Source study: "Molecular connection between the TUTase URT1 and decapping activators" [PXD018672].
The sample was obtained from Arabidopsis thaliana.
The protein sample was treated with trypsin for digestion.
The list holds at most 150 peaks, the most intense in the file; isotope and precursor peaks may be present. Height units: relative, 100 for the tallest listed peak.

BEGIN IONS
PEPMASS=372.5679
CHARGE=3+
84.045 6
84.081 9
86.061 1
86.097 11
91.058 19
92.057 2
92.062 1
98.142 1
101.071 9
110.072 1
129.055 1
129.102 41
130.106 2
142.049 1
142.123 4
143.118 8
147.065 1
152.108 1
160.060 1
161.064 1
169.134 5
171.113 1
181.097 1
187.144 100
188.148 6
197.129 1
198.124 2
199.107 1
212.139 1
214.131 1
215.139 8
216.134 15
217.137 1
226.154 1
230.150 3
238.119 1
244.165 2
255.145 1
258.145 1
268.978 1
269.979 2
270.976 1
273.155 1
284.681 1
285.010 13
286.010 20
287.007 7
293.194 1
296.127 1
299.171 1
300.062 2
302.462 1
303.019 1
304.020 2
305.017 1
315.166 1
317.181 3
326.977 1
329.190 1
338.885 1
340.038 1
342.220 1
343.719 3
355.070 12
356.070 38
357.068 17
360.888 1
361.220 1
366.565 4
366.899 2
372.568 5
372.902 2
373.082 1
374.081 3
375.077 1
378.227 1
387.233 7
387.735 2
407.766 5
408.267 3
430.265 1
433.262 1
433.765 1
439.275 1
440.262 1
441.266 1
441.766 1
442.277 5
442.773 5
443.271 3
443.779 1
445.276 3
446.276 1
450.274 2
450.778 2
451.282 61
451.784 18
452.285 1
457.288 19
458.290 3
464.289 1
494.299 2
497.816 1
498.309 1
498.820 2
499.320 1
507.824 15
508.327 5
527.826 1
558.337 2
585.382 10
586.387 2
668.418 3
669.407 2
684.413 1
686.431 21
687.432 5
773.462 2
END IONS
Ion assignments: {"244.165": "y2", "457.288": "y4", "585.382": "y5", "293.194": "y5^2+", "686.431": "y6", "343.719": "y6^2+", "407.766": "y7^2+", "451.282": "y8^2+", "507.824": "y9^2+", "338.885": "y9^3+", "215.139": "b2", "430.265": "b4", "129.102": "y1-H2O", "226.154": "y2-H2O", "439.275": "y4-H2O", "440.262": "y4-NH3", "284.681": "y5-NH3^2+", "668.418": "y6-H2O", "669.407": "y6-NH3", "442.277": "y8-H2O^2+", "442.773": "y8-NH3^2+", "498.820": "y9-H2O^2+", "197.129": "b2-H2O", "187.144": "a2", "366.565": "parent-H2O^3+", "372.568": "parent^3+", "198.124": "internal-SK-H2O", "212.139": "internal-KT-H2O", "214.131": "internal-GR", "216.134": "internal-SK", "230.150": "internal-KT", "299.171": "internal-SKT-H2O", "317.181": "internal-SKT", "443.271": "internal-TKGR", "445.276": "internal-SKTK", "84.081": "immonium K-NH3", "86.097": "immonium L/I", "130.106": "y1-H2O isotope", "188.148": "a2 isotope", "217.137": "internal-SK isotope", "366.899": "parent-H2O^3+ isotope", "372.902": "parent^3+ isotope", "408.267": "y7^2+ isotope", "446.276": "internal-SKTK isotope", "451.784": "y8^2+ isotope", "452.285": "y8^2+ 2nd isotope", "458.290": "y4 isotope", "499.320": "y9-H2O^2+ isotope", "508.327": "y9^2+ isotope", "586.387": "y5 isotope", "687.432": "y6 isotope"}
Match: TISKTKGRPK [0.99]
Chemical formula: C48H90N16O14
Mass error: -0.3 ppm
Matched intensity: 65%
Backbone bonds with an ion: 7 of 9
Order not fixed by the main ion series: G7-R8, P9-K10